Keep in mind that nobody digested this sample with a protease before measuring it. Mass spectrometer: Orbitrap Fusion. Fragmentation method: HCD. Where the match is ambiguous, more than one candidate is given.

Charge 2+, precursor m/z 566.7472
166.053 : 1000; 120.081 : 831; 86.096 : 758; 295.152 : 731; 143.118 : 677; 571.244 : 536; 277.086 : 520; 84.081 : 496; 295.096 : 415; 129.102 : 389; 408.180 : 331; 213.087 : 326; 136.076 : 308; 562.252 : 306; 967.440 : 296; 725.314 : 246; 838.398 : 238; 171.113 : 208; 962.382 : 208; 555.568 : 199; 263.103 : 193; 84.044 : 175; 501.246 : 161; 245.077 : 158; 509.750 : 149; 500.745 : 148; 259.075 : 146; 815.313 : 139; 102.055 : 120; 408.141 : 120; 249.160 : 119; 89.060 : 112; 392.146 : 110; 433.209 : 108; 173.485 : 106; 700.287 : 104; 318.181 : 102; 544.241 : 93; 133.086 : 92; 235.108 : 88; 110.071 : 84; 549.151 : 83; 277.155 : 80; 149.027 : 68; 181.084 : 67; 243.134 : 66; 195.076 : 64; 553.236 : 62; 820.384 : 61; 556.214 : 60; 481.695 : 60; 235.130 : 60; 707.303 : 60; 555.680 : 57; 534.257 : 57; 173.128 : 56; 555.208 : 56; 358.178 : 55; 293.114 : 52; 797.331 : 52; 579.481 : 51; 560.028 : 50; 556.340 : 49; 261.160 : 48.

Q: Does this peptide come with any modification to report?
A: Yes. Modification(s): oxidation on M9.

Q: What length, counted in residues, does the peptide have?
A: 9 amino acid residues.

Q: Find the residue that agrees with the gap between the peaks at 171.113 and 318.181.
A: The residue mass of phenylalanine (F) is 147.068, which matches the gap of 147.068.

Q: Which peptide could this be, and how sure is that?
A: GLFDEYLEM(ox) (prob. 99%)

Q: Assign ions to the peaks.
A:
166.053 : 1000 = y1; 120.081 : 831 = Imm-F; 86.096 : 758 = Imm-L/I; 295.152 : 731 = ?; 143.118 : 677 = a2; 571.244 : 536 = y4; 277.086 : 520 = y2-H2O; 84.081 : 496 = ?; 295.096 : 415 = y2; 129.102 : 389 = ?; 408.180 : 331 = y3; 213.087 : 326 = ?; 136.076 : 308 = Imm-Y; 562.252 : 306 = b5; 967.440 : 296 = b8; 725.314 : 246 = b6; 838.398 : 238 = b7; 171.113 : 208 = b2; 962.382 : 208 = y7; 555.568 : 199 = ?; 263.103 : 193 = internal FD; 84.044 : 175 = Imm-E-H2O; 501.246 : 161 = ?; 245.077 : 158 = internal DE; 509.750 : 149 = ?; 500.745 : 148 = ?; 259.075 : 146 = ?; 815.313 : 139 = y6; 102.055 : 120 = Imm-E; 408.141 : 120 = internal DEY; 249.160 : 119 = internal YL-CO; 89.060 : 112 = ?; 392.146 : 110 = internal FDE; 433.209 : 108 = b4; 173.485 : 106 = ?; 700.287 : 104 = y5; 318.181 : 102 = b3; 544.241 : 93 = b5-H2O; 133.086 : 92 = ?; 235.108 : 88 = internal FD-CO; 110.071 : 84 = ?; 549.151 : 83 = ?; 277.155 : 80 = internal YL; 149.027 : 68 = ?; 181.084 : 67 = ?; 243.134 : 66 = internal LE; 195.076 : 64 = ?; 553.236 : 62 = y4-H2O; 820.384 : 61 = b7-H2O; 556.214 : 60 = ?; 481.695 : 60 = ?; 235.130 : 60 = ?; 707.303 : 60 = b6-H2O; 555.680 : 57 = ?; 534.257 : 57 = a5; 173.128 : 56 = ?; 555.208 : 56 = internal FDEY; 358.178 : 55 = ?; 293.114 : 52 = internal EY; 797.331 : 52 = ?; 579.481 : 51 = ?; 560.028 : 50 = ?; 556.340 : 49 = ?; 261.160 : 48 = internal LF.

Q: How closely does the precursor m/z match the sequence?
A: The m/z should be 566.7470 in theory, so the error is +0.4 ppm.